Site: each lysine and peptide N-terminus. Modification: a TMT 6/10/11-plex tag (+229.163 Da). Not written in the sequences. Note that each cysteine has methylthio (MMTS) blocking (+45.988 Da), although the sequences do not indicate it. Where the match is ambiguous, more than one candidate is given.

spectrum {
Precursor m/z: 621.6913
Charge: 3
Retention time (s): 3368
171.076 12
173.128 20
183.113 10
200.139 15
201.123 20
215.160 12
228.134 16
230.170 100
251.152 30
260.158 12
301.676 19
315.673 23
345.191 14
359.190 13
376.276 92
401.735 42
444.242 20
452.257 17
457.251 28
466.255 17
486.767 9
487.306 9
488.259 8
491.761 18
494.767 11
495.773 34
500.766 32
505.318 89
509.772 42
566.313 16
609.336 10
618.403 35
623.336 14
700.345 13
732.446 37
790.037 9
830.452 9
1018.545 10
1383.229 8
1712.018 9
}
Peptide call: RN(+0.98)ESLTSLNLEK, 98%
Modified residues: deamidation on N2 | Monoisotopic mass: 1862.0515 Da | Mass error: +0.3 ppm | Explained intensity: 72% | Bonds covered: 10 of 11 | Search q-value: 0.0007 | Protein: Protein FAM162A (FAM162A, G1SI31) | Observed mass: 1862.052 Da | Residues the ladder does not order: R1-N2
Assignments: int SL-CO 173.128, int SL-H2O 183.113, int LN-CO 200.139, int SL 201.123, int LN 228.134, cleaved tag 230.170, b2^2 251.152, b3^2 315.673, b4^2 359.190, y1 376.276, b6-H2O^2 457.251, b6^2 466.255, y2-H2O 487.306, b7-H2O^2 500.766, y2 505.318, b7^2 509.772, b8^2 566.313, y3 618.403, b9^2 623.336, b4-NH3 700.345, y4 732.446, b5 830.452, b7 1018.545

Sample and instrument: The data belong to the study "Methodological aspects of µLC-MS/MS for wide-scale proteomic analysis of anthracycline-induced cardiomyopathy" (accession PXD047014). This one is from Oryctolagus cuniculus. Cleaved with trypsin. The instrument was Q Exactive, and the fragmentation method was HCD.